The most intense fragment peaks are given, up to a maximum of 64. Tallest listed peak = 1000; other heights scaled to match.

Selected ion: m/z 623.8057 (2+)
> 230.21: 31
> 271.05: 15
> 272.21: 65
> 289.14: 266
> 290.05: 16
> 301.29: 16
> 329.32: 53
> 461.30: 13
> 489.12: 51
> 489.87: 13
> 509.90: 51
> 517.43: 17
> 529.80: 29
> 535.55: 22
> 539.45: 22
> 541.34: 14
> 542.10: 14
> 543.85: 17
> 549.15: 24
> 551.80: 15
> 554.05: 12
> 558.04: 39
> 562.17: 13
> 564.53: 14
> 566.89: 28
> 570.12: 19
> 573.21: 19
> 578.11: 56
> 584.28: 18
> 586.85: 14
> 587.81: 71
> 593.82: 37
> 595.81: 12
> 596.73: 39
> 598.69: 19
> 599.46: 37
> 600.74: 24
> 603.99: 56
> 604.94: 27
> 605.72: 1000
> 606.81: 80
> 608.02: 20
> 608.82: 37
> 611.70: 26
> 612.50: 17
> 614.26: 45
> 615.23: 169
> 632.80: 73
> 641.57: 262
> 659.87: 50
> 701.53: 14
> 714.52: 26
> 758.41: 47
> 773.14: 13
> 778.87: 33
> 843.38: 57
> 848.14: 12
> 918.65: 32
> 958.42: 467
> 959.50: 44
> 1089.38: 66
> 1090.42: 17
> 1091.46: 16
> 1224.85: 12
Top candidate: (tmt)-VC(cam)PQEDNR
Confidence: 95%
Could also be: none close
Precursor error: -0.5 ppm
Intensity explained: 27%
Bond coverage: 5 of 7
Species: Saccharomyces cerevisiae
Annotated peaks:
  289.14 y2+
  758.41 y6+
  329.32 b1+
  489.12 b2+
  714.52 b4+
  843.38 b5+
  958.42 b6+
  272.21 y2-NH3+
  959.50 b6+ 13C

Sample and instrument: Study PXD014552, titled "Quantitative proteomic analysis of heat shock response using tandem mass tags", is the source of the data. Organism: Saccharomyces cerevisiae. The sample: run type: fraction series; method: TMT 2-plex, multinotch SPS-MS3, Orbitrap Fusion; fraction: super-fraction 2. Fragment tolerance: 0.5 m/z.